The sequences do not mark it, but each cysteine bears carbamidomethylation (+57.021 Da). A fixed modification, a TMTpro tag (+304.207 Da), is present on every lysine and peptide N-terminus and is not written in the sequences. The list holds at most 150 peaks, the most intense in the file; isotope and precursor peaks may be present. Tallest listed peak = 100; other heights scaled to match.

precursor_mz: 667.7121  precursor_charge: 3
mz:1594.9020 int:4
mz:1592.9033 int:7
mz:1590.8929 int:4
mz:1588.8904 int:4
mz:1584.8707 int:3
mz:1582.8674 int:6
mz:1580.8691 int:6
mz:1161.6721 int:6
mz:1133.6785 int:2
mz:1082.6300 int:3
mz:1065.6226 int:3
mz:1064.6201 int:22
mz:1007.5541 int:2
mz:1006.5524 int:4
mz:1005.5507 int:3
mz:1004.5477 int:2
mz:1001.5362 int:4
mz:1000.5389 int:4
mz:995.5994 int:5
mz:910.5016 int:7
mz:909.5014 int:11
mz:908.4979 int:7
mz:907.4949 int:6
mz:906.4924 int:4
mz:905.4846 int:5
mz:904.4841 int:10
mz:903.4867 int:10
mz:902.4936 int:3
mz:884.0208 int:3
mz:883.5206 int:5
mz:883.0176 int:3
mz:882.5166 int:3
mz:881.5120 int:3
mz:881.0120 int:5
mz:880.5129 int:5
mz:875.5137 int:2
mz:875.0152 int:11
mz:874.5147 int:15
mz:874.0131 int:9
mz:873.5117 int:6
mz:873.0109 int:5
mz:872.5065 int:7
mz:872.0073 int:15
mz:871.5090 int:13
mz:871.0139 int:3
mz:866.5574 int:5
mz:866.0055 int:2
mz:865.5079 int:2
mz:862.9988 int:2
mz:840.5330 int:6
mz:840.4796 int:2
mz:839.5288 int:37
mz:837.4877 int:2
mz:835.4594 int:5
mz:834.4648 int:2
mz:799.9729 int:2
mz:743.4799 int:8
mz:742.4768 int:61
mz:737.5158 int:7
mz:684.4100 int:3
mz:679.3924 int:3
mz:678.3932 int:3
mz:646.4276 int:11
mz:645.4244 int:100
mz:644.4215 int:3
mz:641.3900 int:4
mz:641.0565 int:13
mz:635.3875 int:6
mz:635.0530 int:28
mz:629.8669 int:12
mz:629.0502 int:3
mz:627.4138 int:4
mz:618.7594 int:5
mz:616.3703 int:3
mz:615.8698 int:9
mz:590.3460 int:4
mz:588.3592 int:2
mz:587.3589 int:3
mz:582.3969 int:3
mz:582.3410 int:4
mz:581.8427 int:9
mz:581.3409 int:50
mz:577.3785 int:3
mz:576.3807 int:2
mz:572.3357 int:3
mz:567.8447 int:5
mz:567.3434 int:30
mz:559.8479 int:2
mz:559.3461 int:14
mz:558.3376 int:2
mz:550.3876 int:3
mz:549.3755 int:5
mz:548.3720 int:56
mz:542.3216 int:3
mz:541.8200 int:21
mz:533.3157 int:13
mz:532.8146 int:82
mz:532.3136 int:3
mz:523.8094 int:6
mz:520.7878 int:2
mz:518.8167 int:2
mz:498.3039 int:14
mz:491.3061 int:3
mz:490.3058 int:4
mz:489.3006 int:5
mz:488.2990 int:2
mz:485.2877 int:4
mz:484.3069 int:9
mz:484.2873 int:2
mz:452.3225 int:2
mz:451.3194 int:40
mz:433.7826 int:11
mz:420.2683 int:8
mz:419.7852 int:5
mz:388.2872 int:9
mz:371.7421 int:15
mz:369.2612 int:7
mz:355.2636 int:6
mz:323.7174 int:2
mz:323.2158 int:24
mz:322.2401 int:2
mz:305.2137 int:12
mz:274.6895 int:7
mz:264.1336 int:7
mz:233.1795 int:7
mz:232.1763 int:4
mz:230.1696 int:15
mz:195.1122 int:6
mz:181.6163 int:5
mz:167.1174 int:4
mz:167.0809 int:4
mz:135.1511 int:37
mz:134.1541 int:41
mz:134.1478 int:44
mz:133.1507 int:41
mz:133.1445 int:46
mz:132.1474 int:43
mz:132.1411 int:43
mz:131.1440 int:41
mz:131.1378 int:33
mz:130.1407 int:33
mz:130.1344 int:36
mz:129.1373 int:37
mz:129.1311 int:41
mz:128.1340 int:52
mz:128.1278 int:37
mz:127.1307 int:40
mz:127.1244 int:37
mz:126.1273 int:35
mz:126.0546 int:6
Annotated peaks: 451.3194 y1 | 548.3720 y2 | 274.6895 y2++ | 645.4244 y3 | 323.2158 y3++ | 742.4768 y4 | 371.7421 y4++ | 839.5288 y5 | 420.2683 y5++ | 737.5158 b1 | 369.2612 b1++ | 866.5574 b2 | 433.7826 b2++ | 995.5994 b3 | 498.3039 b3++ | 627.4138 y3-H2O | 489.3006 b3-H2O++ | 1064.6201 b4-H3PO4 | 532.8146 b4-H3PO4++ | 1161.6721 b5-H3PO4 | 581.3409 b5-H3PO4++ | 629.8669 b6-H3PO4++ | 678.3932 b7-H3PO4++ | 635.0530 precursor-H3PO4+++ | 167.1174 PP-CO internal | 195.1122 PP internal | 305.2137 tag ion | 126.1273 reporter ion | 127.1244 reporter ion | 127.1307 reporter ion | 128.1278 reporter ion | 128.1340 reporter ion | 129.1311 reporter ion | 129.1373 reporter ion | 130.1344 reporter ion | 130.1407 reporter ion | 131.1378 reporter ion | 131.1440 reporter ion | 132.1411 reporter ion | 132.1474 reporter ion | 133.1445 reporter ion | 133.1507 reporter ion | 134.1478 reporter ion | 134.1541 reporter ion | 135.1511 reporter ion | 323.7174 y3++ M+1 | 452.3225 y1 M+1 | 533.3157 b4-H3PO4++ M+1 | 549.3755 y2 M+1 | 581.8427 b5-H3PO4++ M+1 | 582.3410 b5-H3PO4++ M+2 | 635.3875 precursor-H3PO4+++ M+1 | 646.4276 y3 M+1 | 743.4799 y4 M+1 | 840.5330 y5 M+1 | 1065.6226 b4-H3PO4 M+1
Peptide: KEES[Phospho]PPPPK (prob. 99%)
Modifications: phosphorylation on S4; Elemental formula: C69[13C]21H149N14[15N]6O27P; Calculated monoisotopic mass: 2000.1165 Da; Backbone bonds with an ion: 8 of 8; Observed mass: 2000.114 Da

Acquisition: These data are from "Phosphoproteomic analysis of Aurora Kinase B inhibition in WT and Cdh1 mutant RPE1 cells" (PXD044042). The biological material was derived from Homo sapiens. Experimental condition: strain: RPE1; material: cells; tmt mix: wild type and Cdh1 mutant, barasertib and untreated. Peptides were generated by digestion with trypsin. Fragmentation by HCD; spectra measured on Orbitrap Eclipse.